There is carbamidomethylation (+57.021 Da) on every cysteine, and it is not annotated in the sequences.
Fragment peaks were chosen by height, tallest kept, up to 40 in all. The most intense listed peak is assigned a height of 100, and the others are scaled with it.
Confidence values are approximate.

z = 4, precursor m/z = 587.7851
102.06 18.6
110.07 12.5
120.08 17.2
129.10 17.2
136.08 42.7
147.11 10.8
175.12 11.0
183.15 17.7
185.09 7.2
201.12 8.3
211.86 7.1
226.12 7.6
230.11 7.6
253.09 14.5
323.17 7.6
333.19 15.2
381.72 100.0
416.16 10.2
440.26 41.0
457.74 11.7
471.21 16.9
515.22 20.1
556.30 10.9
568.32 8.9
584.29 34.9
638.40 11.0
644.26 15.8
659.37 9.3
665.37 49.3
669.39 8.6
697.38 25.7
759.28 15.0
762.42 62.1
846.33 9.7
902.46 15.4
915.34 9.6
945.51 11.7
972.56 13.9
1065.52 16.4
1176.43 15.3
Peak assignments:
m/z 175.12: y1
m/z 440.26: y4
m/z 568.32: y5
m/z 665.37: y6
m/z 333.19: y6++
m/z 762.42: y7
m/z 381.72: y7++
m/z 972.56: y9
m/z 253.09: b2
m/z 416.16: b3
m/z 515.22: b4
m/z 644.26: b5
m/z 759.28: b6
m/z 846.33: b7
m/z 1176.43: b11
m/z 915.34: b8-H2O
m/z 185.09: internal-SP
m/z 201.12: internal-LS
m/z 226.12: internal-PQ
m/z 323.17: internal-PPQ
m/z 102.06: Imm-E
m/z 110.07: Imm-H
m/z 136.08: Imm-Y
First choice: HDYVEDSSEGGLSPLPPQPPAR (99%)
Monoisotopic mass: 2347.1081 Da
Backbone bonds with an ion: 13 of 21
Observed mass: 2347.111 Da

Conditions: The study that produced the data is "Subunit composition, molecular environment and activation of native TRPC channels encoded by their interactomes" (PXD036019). Species listed for the study: Mus musculus and Rattus norvegicus. The sample: material: brain plasma membrane-enriched fraction; genotype: TRPC1 knockout; treatment: affinity purification with anti-TRPC1 antibodies (1A+1B); extract: solubilised in ComplexioLyte CL-91. The protein sample was treated with trypsin for digestion.